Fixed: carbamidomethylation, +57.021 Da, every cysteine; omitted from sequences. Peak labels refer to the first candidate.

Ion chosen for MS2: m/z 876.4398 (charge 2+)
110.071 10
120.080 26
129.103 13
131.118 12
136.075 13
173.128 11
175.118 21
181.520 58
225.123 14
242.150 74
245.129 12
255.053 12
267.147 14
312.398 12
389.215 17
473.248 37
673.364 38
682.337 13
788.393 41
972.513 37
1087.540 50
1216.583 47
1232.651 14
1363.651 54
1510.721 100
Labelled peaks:
mz,ion
120.080,Imm-F
175.118,y(1)
225.123,b(2)-NH3
242.150,b(2)
389.215,b(3)
473.248,y(5)
673.364,y(7)
788.393,y(8)
972.513,y(10)
1087.540,y(11)
1216.583,y(12)
1363.651,y(13)
1510.721,y(14)
Interpretation: LQFFEDALDSLGPSGR
Assignment confidence: 90%
Molecular formula: C78H118N20O26
Explained intensity: 74%
Cleavages seen: 9 of 15
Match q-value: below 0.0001
From protein: Surface antigen repeat-containing protein (TGME49_213392, S8GRL1)

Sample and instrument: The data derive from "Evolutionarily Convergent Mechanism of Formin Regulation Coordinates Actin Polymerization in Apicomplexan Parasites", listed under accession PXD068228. The sample derives from Toxoplasma gondii ME49. Recorded for this sample: strain: ME49; extract: in-gel tryptic digest. Enzyme used for proteolysis: trypsin. Spectrometer: Orbitrap Eclipse.